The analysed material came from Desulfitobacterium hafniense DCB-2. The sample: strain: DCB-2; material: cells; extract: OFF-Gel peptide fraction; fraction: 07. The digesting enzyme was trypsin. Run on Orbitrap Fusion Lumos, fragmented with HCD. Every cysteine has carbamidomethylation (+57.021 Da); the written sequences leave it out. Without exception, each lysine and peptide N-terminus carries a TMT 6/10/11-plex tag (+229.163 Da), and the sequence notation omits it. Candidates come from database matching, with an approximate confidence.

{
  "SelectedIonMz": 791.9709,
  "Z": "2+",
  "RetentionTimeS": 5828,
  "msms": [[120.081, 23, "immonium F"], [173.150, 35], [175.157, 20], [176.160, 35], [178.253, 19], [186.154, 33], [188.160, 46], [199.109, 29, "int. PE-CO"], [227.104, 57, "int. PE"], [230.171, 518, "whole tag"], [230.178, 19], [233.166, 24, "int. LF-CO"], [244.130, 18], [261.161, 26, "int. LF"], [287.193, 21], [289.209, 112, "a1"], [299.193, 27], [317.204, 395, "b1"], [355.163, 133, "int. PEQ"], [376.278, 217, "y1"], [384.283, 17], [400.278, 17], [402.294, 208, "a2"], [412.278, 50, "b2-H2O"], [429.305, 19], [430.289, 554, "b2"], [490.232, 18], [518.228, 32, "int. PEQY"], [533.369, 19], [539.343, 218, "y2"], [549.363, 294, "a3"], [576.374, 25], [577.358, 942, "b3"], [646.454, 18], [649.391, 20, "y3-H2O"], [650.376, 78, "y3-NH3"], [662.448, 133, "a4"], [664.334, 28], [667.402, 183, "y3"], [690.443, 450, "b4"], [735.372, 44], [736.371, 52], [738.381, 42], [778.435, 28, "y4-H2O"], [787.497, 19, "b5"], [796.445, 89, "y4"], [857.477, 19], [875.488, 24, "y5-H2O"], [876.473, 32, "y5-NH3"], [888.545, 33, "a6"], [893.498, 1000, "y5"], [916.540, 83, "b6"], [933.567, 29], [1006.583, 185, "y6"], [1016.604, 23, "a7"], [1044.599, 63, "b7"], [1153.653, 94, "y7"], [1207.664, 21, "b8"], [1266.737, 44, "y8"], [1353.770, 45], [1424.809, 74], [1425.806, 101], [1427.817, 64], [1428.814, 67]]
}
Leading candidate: SLFLPEQYK
ID confidence: 99%
Next best: none
Mods: only the fixed ones; Molecular formula: C70[13C]8H121N13[15N]2O19; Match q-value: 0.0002; Protein match: O-antigen polymerase (Dhaf_4478, B8FWI1); Protein positions: 185-193